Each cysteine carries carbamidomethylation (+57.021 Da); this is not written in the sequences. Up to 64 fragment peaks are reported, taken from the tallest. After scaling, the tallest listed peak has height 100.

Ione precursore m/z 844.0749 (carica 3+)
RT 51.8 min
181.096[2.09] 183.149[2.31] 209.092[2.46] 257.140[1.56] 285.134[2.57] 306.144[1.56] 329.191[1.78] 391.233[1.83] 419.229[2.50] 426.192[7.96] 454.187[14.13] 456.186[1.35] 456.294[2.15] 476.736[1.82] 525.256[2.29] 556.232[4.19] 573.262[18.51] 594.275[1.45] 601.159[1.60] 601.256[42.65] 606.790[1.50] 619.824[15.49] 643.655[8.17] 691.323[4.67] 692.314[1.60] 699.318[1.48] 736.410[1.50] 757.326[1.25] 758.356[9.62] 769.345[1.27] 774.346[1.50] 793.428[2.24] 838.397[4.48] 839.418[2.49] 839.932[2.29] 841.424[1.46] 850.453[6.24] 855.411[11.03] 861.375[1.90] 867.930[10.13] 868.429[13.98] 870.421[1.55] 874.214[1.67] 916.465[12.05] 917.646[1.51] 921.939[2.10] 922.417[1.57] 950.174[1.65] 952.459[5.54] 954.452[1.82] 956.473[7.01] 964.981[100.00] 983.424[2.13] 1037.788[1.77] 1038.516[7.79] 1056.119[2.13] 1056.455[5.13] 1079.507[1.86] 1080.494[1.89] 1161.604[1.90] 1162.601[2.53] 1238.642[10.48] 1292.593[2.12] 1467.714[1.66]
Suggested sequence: GMQHFPPGPGGPMPGPHGGPGGPVGPR selected as M+1 [90%]
PTMs: none; Calculated monoisotopic mass: 2528.1954 Da; Intensity explained: 67%; Source protein: Serine/threonine-protein phosphatase 1 regulatory subunit 10 (PPP1R10, Q96QC0); Location: 639-665; Organism: Homo sapiens; Residues whose order the peaks leave open: G1-H4, P9-M13, P14-H17, P20-V24, G25-R27
Identified fragments: internal-HF-CO (257.140) | internal-HF (285.134) | y3 (329.191) | a4 (426.192) | b4 (454.187) | a5 (573.262) | b5 (601.256) | y14^2 (619.824) | y8 (736.410) | y9 (793.428) | y19^2 (839.418) | y10 (850.453) | y20^2 (867.930) | y20^2 13C (868.429) | y22-NH3^2 (956.473) | y22^2 (964.981) | y23^2 (1038.516) | y14 (1238.642)

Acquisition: Material from Homo sapiens was analysed. The study identifies SUMO-2 target proteins whose SUMOylation changes under replication stress in human cells. U2OS cells expressing His10-SUMO-2 were treated with hydroxyurea for 0, 2 or 24 hours, with parental U2OS cells as purification control, in five biological replicates; a site-specific approach mapped SUMO-2 acceptor lysines. Digest: trypsin. Fragment ions were generated by HCD.